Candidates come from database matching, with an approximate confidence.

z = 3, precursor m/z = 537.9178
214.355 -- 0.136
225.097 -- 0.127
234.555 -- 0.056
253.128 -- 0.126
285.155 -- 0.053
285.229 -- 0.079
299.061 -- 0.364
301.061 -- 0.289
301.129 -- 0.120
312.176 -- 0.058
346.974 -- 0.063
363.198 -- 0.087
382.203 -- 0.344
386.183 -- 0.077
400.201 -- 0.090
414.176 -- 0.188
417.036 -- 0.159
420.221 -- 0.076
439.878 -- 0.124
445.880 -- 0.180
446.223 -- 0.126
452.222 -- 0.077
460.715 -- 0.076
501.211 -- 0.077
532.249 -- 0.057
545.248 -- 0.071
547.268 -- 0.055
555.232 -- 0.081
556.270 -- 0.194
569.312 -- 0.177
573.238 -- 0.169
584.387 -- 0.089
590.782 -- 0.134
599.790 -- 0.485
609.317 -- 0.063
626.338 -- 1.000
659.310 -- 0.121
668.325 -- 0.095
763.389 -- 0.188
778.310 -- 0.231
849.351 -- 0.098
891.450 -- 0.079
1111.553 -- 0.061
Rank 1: [Acetyl]-AYHSGYGAHGSK[Acetyl]HR
Reliability: confident, 99%
Mods: acetylation on the N-terminus and acetylation on K12; Chemical formula: C70H98N24O21; Theoretical neutral mass: 1610.7338 Da; Intensity explained: 67%; Bonds covered: 9 of 13; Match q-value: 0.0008; Species: Homo sapiens
Fragment assignments: 626.338 -> y5; 599.790 -> y11^2; 382.203 -> y6^2; 778.310 -> b7; 556.270 -> y10^2; 414.176 -> b3; 763.389 -> y6; 445.880 -> y12^3; 569.312 -> y4; 590.782 -> y11-18^2; 225.097 -> HS internal; 446.223 -> y8^2; 659.310 -> y12-18^2; 301.129 -> YH internal; 849.351 -> b8; 668.325 -> y12^2; 891.450 -> y8; 452.222 -> HGSK[Acetyl] internal; 386.183 -> a3; 501.211 -> b4; 609.317 -> y5-17; 1111.553 -> y10; 312.176 -> y2; 532.249 -> precursor-17^3; 547.268 -> y10-18^2

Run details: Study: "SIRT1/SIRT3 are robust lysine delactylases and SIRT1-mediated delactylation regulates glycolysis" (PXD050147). The material is from Homo sapiens. The study asks whether the sirtuins SIRT1 and SIRT3 remove lysine lactylation (Kla) and which proteins they target. Proteins from wild-type, SIRT1 knockout and SIRT3 knockout HepG2 cells were digested, and lactylated or acetylated peptides were enriched with pan-specific antibodies and quantified. Sample conditions: strain: HepG2; material: cells; health: hepatoblastoma; genotype: wild type; extract: lysine acetylation peptide enrichment (pan anti-Kac). Protease used: trypsin. Instrument: Q Exactive HF; fragmentation: HCD.